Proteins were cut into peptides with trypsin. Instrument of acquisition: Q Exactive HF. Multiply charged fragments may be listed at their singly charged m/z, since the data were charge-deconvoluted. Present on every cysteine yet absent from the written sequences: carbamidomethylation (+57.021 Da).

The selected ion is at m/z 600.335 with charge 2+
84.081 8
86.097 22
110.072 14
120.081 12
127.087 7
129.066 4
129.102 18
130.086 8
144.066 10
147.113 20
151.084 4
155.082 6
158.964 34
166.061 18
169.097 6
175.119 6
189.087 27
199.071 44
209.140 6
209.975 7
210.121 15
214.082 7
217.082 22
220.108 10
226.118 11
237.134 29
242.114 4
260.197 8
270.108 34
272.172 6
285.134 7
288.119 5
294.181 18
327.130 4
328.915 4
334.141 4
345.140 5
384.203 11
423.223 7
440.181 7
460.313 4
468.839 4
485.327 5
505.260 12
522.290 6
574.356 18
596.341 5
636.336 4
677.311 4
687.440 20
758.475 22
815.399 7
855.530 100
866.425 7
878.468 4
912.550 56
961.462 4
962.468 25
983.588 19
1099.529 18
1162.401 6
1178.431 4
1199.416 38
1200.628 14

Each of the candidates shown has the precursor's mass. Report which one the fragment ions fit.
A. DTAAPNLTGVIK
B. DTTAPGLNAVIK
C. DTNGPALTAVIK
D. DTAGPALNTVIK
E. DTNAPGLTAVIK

D

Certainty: firm
Fragment ions:
y8: 855.530
y9: 912.550
b2-H2O: 199.071
b3-H2O: 270.108
a2: 189.087
L/I immonium: 86.097
y7: 758.475
b2: 217.082
y1: 147.113
y6: 687.440
y10: 983.588
y5: 574.356
y1-H2O: 129.102
AGP internal: 226.118
y1-NH3: 130.086
y2: 260.197
K-NH3 immonium: 84.081
GP-CO internal: 127.087
PA internal: 169.097
GP internal: 155.082
b4: 345.140
b3: 288.119
PALNTV internal: 596.341
y4: 460.313
b4-H2O: 327.130
AG internal: 129.066